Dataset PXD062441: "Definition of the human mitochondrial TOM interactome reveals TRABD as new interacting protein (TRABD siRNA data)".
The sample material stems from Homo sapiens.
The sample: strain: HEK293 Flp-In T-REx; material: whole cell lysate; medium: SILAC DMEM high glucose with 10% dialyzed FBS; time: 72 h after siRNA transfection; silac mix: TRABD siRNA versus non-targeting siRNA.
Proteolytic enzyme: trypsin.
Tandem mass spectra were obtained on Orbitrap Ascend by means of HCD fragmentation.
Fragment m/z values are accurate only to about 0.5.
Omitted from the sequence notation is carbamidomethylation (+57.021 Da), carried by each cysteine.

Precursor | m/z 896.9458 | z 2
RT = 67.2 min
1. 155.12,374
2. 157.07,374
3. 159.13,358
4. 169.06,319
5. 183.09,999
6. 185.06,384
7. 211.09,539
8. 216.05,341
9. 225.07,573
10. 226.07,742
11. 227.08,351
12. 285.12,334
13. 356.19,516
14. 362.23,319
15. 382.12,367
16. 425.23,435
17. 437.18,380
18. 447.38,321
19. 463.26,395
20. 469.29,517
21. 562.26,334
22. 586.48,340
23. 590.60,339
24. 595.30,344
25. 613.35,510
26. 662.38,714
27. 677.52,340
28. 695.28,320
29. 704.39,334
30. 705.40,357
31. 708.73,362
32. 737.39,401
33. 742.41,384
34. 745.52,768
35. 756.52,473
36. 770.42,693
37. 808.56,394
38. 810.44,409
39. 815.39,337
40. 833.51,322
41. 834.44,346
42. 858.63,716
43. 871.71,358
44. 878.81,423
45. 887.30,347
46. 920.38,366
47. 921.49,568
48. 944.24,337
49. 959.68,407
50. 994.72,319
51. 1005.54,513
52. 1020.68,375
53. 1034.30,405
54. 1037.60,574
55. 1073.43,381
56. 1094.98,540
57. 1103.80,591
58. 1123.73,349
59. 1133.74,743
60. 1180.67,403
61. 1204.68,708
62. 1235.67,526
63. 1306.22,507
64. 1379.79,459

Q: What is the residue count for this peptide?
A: Residues: 15.

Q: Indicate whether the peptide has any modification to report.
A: Yes, this peptide has a heavy SILAC label on R15.

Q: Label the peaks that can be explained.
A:
- y1 +R(+10.01), 185.06
- y3 +GN, 356.19
- y4 +L, 469.29
- y6 +YI, 745.52
- y7 +I, 858.63
- y8 +F, 1005.54
- y9 +Q, 1133.74
- y10 +A, 1204.68
- b2-H2O, 226.07
- a2, 216.05

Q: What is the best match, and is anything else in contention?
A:
1. WGTDEAQFIYILGNR(+10.01): 99%